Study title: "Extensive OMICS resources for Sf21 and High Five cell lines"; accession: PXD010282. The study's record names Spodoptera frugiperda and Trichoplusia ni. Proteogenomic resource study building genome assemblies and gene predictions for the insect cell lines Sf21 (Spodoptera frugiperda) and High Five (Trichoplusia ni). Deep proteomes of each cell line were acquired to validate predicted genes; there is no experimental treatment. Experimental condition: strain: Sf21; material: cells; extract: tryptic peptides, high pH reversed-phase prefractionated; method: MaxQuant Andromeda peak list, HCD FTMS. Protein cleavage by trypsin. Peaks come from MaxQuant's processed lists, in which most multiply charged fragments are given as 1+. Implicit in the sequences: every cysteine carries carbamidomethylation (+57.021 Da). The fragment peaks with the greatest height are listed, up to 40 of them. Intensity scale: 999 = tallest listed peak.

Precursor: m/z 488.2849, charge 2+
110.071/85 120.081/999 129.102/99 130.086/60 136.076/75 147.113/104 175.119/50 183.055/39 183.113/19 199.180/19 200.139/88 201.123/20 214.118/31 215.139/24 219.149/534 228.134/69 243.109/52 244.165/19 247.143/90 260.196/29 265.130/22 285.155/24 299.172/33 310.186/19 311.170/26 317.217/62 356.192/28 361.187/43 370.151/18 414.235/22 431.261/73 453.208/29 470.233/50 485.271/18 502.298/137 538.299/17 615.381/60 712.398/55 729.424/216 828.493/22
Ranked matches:
- FVNIANGIK	near certain, 99%
Mods: none; Chemical formula: C45H74N12O12; Intensity explained: 85%; Bonds covered: 8 of 8; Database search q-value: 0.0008; From protein: Isoleucine--tRNA ligase, cytoplasmic (LOC118274277, A0A2H1W1Y2); Organism: Spodoptera frugiperda; Measured neutral mass: 974.555 Da; Stretches of unproven order: none
Labelled peaks: {"120.081": "immonium F", "129.102": "y1-H2O+", "130.086": "y1-NH3+", "147.113": "y1+", "200.139": "internal NI-CO", "214.118": "internal VN", "219.149": "a2+", "228.134": "internal NI", "243.109": "internal ANG", "247.143": "b2+", "260.196": "y2+", "285.155": "internal NGI", "299.172": "internal NIA", "317.217": "y3+", "356.192": "internal IANG", "361.187": "b3+", "414.235": "y4-NH3+", "431.261": "y4+", "485.271": "y5-NH3+", "502.298": "y5+", "615.381": "y6+", "712.398": "y7-NH3+", "729.424": "y7+", "828.493": "y8+"}